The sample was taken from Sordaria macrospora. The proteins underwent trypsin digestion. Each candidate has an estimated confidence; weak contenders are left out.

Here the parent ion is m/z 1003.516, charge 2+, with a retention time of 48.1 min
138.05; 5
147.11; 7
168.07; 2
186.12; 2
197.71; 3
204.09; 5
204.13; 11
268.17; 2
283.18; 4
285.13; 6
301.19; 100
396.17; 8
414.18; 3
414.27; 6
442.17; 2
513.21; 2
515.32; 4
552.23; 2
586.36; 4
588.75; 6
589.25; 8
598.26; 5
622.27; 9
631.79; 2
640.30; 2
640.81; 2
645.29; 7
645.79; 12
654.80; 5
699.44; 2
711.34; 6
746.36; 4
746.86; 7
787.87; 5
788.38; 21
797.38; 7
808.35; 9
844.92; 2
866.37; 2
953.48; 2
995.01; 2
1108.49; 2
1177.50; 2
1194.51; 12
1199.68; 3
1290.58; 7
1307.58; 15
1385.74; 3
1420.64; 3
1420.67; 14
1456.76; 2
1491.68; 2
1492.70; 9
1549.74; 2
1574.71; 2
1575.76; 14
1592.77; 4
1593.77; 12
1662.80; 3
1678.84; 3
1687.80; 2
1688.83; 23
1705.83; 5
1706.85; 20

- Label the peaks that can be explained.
  147.11: y1 +K, 204.13: y2 +G, 301.19: y3 +P, 414.27: y4 +I, 515.32: y5 +T, 586.36: y6 +A, 699.44: y7 +I, 285.13: b2 +HF, 414.18: b3 +E, 622.27: b5 +HA, 808.35: b6 +W, 1194.51: b10, 1307.58: b11 +I, 1420.67: b12 +I, 1491.68: b13 +A, 746.36: b13^2, 1592.77: b14 +T, 1705.83: b15 +I, 186.12: y2-H2O, 283.18: y3-H2O, 396.17: b3-H2O, 1177.50: b10-NH3, 588.75: b10-H2O^2, 589.25: b10-NH3^2, 1290.58: b11-NH3, 645.29: b11-H2O^2, 645.79: b11-NH3^2, 1575.76: b14-NH3, 787.87: b14-H2O^2, 788.38: b14-NH3^2, 1687.80: b15-H2O, 1688.83: b15-NH3, 844.92: b15-NH3^2, 995.01: prec-NH3^2, 268.17: int IPG

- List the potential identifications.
  HFEHAWGQNSIIATIPGK
Confidence: 99%

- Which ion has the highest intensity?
  m/z 301.19 is due to y3, that is, the last 3 residues (PGK), charge 1+.

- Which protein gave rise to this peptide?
  Peptide hydrolase (SMACR_01126, A0A8S8ZU21), residues 165 to 182.

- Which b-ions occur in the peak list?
  b2, b3, b5, b6, b10, b11, b12, b13, b14 and b15.

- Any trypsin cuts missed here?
  Zero missed sites.